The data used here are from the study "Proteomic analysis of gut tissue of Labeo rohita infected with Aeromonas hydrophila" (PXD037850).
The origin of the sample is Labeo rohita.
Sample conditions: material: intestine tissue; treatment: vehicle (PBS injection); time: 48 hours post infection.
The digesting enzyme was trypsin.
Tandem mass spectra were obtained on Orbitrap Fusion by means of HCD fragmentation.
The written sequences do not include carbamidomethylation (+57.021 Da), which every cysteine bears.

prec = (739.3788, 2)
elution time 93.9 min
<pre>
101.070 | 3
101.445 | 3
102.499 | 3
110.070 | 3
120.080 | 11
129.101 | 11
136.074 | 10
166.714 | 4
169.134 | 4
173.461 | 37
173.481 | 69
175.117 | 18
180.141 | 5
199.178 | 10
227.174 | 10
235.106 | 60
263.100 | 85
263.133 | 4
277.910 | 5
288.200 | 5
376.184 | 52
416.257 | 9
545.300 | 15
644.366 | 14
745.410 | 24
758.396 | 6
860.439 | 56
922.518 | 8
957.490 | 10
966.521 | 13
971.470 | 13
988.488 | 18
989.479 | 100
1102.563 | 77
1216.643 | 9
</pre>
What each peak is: y1 at 175.117, y2 at 288.200, y3 at 416.257, y4 at 545.300, y5 at 644.366, y6 at 745.410, y7 at 860.439, y8 at 989.479, y9 at 1102.563, b2 at 263.100, b3 at 376.184, y8-H2O at 971.470, a2 at 235.106, internal LL-CO at 199.178, internal LL at 227.174, Q immonium at 101.070, F immonium at 120.080
Putative peptide: DFLLEDTVEQLR - 99%
Formula: C65H104N16O23
Backbone bonds with an ion: 10 of 11
Taxon: Labeo rohita
Neutral mass: 1476.743 Da